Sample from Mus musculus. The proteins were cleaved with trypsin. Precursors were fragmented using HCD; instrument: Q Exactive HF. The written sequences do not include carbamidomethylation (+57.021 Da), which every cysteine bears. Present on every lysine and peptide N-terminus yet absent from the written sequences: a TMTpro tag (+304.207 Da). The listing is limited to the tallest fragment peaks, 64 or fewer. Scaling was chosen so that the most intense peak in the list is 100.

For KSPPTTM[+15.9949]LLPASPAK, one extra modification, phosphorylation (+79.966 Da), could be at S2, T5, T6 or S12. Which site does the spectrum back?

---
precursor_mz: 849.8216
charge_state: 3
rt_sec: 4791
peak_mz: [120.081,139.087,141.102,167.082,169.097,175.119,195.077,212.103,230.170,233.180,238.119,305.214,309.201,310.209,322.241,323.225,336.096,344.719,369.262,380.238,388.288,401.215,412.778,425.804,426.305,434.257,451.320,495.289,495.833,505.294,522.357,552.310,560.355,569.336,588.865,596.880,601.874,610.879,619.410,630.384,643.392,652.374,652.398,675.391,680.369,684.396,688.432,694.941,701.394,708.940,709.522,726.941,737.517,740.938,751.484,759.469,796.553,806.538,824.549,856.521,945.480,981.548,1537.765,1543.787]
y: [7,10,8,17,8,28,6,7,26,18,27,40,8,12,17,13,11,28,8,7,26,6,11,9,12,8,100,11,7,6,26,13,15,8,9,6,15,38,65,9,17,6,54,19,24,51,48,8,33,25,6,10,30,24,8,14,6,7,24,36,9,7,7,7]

S12 carries the modification: KSPPTTM[+15.9949]LLPAS[+79.9663]PAK. The site that agrees with b6^2+ at 610.879, b7^2+ at 684.396 and b8^2+ at 740.938 is S12 and not T6. Looking at b6^2+ at 610.879, b7^2+ at 684.396 and b8^2+ at 740.938, the match is with S12, not with T5. b6^2+ at 610.879, b7^2+ at 684.396 and b2 at 824.549 will fit S12 but will not fit S2.

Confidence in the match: confident, 99%
Labelled peaks: 451.320 (y1); 619.410 (y3); 684.396 (b7^2+); 688.432 (y4-H3PO4); 305.214 (whole tag); 610.879 (b6^2+); 856.521 (y6-H3PO4); 737.517 (b1); 344.719 (y4-H3PO4^2+); 522.357 (y2); 824.549 (b2); 740.938 (b8^2+); 675.391 (b7-H2O^2+); 560.355 (b5^2+); 601.874 (b6-H2O^2+); 759.469 (y5-H3PO4); 310.209 (y3^2+); 336.096 (PAS[+79.9663] internal); 412.778 (b2^2+); 369.262 (b1^2+); 169.097 (PA internal); 141.102 (PA-CO internal); 806.538 (b2-H2O); 380.238 (y5-H3PO4^2+); 796.553 (a2); 709.522 (a1)